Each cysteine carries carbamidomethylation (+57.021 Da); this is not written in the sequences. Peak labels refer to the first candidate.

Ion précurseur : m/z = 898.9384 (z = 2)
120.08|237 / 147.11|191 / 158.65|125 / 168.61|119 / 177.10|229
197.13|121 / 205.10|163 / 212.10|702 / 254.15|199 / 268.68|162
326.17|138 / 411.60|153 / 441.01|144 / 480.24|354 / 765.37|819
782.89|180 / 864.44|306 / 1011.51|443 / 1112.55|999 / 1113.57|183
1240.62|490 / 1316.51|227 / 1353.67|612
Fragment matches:
y6 765.37
y7 +V 864.44
y8 +F 1011.51
y9 +T 1112.55
y10 +Q 1240.62
y11 +L 1353.67
y13²⁺ +PN 782.89
a2 205.10
int. PN 212.10
immonium F 120.08
Top candidate: MTPNLQTFVNSFQNR (99%)
Modifications: none
Chemical formula: C78H121N23O24S
Calculated monoisotopic mass: 1795.8676 Da
Bond coverage: 7 of 14
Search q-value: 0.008
Precursor neutral mass: 1795.862 Da
Order not shown by the fragments: M1-T2, P3-N4, N10-R15

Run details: Species in the dataset: Spodoptera frugiperda and Trichoplusia ni. The sample: strain: High Five; material: cells; extract: tryptic peptides, high pH reversed-phase prefractionated; method: MaxQuant Andromeda peak list, HCD FTMS. Proteolytic enzyme: trypsin. The software merged each recognised isotope cluster into one peak at charge 1.